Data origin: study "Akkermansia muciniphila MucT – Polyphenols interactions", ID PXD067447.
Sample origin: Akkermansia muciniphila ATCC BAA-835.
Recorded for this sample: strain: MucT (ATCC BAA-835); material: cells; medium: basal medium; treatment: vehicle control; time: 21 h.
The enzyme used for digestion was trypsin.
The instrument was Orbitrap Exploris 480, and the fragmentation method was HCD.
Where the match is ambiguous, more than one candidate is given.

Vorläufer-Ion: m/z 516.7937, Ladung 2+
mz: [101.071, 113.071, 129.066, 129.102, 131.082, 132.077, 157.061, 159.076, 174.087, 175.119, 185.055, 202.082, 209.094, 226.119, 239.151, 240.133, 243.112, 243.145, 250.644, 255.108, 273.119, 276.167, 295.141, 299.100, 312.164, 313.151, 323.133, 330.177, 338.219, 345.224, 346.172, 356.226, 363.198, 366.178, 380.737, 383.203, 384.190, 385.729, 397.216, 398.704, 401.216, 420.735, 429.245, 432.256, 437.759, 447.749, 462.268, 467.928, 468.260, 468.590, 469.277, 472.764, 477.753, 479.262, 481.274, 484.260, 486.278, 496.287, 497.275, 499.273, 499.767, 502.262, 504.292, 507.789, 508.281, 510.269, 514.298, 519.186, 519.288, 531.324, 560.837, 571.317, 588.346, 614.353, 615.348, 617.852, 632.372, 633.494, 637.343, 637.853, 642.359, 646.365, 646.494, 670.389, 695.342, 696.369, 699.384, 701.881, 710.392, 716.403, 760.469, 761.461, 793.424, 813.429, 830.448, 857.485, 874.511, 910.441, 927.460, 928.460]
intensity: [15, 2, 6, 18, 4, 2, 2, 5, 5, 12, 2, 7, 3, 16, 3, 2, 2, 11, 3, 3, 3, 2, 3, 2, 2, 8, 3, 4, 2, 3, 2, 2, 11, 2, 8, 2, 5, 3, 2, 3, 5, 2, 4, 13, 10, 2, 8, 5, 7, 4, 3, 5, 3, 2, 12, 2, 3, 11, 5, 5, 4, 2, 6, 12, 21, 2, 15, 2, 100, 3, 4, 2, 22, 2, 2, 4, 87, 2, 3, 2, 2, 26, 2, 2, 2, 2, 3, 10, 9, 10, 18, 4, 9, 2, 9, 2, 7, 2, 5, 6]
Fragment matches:
131.082  a2
159.076  b2
174.087  int SN-CO
175.119  y1
202.082  int SN
243.145  int NK
255.108  b3-H2O
273.119  b3
276.167  y2
312.164  int SNK-H2O
330.177  int SNK
346.172  y3-NH3
363.198  y3
380.737  y7++
383.203  b4-H2O
384.190  b4-NH3
401.216  b4
420.735  b9-H2O++
429.245  y8-NH3++
437.759  y8++
462.268  y4
472.764  y9-NH3++
481.274  y9++
496.287  b5-H2O
497.275  b5-NH3
502.262  y5-NH3
507.789  parent-H2O++
508.281  parent-NH3++
514.298  b5
519.288  y5
571.317  b6
615.348  y6-NH3
632.372  y6
670.389  b7
760.469  y7
857.485  y8-NH3
874.511  y8
Ranked matches:
  ASNKLGVSTR (0.99)
Theoretical neutral mass: 1031.5724 Da | Precursor mass error: +0.5 ppm | Share of listed intensity explained: 57% | Cleavages seen: 9 of 9 | Taxon: Akkermansia muciniphila | Stretches of unproven order: none